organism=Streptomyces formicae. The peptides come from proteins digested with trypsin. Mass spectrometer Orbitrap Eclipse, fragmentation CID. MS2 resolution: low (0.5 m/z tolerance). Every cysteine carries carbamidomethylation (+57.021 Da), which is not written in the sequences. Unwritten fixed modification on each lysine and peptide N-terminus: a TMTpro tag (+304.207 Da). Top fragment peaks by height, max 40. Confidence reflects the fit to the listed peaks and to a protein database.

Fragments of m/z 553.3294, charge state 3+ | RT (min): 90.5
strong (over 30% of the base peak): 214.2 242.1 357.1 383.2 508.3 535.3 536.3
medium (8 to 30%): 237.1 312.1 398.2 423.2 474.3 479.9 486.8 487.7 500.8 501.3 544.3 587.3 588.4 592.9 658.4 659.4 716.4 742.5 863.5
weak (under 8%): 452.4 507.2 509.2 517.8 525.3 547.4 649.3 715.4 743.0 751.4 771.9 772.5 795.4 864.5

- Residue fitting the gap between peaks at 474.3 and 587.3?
  Difference 113.0, in line with leucine or isoleucine (L/I) (residue mass 113.1).

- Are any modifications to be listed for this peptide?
  None to report.

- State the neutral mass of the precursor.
  The calculation (m/z − 1.00728) × 3 returns 1656.966 Da.

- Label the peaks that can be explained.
  - y7²⁺, 398.2
- b6-H2O²⁺, 423.2
- y4, 474.3
- b7²⁺, 501.3
- p-H2O³⁺, 547.4
- y5, 587.3
- b9²⁺, 592.9
- b10²⁺, 649.3
- y6, 658.4
- b5, 716.4
- b12²⁺, 742.5
- y7, 795.4
- b6, 863.5
- b6 13C, 864.5

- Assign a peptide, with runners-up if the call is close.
  VLAAGFHALLADR
Match confidence: 0.99

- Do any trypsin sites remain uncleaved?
  None.

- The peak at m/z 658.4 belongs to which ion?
  Ion: y6. m/z: 658.4. Corresponds to the last 6 residues (ALLADR), charge 1+.

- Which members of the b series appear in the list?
  b5, b6, b7, b9, b10 and b12.